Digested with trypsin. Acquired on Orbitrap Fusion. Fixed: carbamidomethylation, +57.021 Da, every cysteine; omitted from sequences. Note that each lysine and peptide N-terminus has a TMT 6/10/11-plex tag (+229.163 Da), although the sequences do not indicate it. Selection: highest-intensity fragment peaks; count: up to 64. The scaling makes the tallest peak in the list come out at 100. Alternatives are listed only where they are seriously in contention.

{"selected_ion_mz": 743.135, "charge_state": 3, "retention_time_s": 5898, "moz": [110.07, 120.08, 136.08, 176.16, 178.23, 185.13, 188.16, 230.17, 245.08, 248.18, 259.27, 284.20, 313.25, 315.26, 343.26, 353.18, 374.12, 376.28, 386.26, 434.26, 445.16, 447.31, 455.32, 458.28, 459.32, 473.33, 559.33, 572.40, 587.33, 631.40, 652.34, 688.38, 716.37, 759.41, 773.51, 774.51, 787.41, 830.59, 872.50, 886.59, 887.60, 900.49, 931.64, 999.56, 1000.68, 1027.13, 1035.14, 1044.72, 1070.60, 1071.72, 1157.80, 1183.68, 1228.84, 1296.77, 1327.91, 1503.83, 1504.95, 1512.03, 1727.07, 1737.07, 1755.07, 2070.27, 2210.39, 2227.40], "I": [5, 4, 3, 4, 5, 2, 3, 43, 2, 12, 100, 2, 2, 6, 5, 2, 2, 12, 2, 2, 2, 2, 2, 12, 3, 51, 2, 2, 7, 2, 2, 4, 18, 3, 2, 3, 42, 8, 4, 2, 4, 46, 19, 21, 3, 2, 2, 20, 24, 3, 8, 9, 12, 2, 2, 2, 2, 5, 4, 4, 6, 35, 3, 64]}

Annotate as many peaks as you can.
376.28 is y1 | 473.33 is y2 | 830.59 is y3 | 931.64 is y4 | 1044.72 is y5 | 1157.80 is y6 | 1228.84 is y7 | 1327.91 is y8 | 1512.03 is y10 | 343.26 is b1 | 458.28 is b2 | 587.33 is b3 | 716.37 is b4 | 787.41 is b5 | 900.49 is b6 | 999.56 is b7 | 1070.60 is b8 | 1183.68 is b9 | 1296.77 is b10 | 1755.07 is b12 | 455.32 is y2-H2O | 1737.07 is b12-H2O | 315.26 is a1 | 559.33 is a3 | 688.38 is a4 | 759.41 is a5 | 872.50 is a6 | 1727.07 is a12 | 2227.40 is precursor | 185.13 is int AL | 245.08 is int DE | 284.20 is int ALV | 374.12 is int DEE | 445.16 is int DEEA | 459.32 is int TK | 572.40 is int LTK | 230.17 is intact tag

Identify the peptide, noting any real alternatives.
LDEEALVAILTKPK (99%)

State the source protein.
ATP-dependent Clp protease ATP-binding subunit ClpX (clpX, P50866), residues 311 to 324.